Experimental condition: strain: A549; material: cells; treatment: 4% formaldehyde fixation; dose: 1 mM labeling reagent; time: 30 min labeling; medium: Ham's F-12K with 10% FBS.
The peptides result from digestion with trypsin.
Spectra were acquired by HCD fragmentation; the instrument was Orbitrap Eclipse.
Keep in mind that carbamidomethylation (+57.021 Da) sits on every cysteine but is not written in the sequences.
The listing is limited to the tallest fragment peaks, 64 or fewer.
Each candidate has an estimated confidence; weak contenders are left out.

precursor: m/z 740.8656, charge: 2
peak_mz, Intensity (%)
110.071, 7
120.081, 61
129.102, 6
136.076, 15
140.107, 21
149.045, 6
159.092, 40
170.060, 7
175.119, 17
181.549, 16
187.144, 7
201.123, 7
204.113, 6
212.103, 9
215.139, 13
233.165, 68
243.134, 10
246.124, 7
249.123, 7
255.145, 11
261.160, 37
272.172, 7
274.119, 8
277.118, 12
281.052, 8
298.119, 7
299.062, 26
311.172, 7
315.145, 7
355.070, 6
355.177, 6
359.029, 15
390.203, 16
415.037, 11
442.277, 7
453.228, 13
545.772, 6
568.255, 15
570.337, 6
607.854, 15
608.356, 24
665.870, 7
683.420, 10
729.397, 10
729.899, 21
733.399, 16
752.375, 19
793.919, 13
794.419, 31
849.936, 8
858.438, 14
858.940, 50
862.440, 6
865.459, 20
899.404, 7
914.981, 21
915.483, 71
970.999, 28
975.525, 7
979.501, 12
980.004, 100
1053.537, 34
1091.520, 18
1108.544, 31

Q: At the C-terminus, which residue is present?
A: Arginine, R.

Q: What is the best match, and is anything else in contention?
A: VSWQDLK(prop)DFMR, probability 90%

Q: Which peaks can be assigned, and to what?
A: y(1) +R = 175.119, y(3) +FM = 453.228, y(4) +D = 568.255, y(5) +K(prop) = 752.375, y(6) +L = 865.459, y(8) +QD = 1108.544, y(8)-NH3 = 1091.520, y(8)-H2O++ = 545.772, b(3)-H2O = 355.177, imm(F) = 120.081, imm(W) = 159.092

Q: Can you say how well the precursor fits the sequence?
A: Using the theoretical m/z of 740.8663, one obtains an error of -0.9 ppm.

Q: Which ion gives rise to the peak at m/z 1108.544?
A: The peak at m/z 1108.544 is assigned to y(8), which represents the last 8 residues (QDLKDFMR), charge 1+.

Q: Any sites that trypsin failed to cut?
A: No, none.

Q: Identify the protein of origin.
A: Serine/arginine-rich splicing factor 5 (SRSF5, Q13243, Homo sapiens), residues 119 to 129.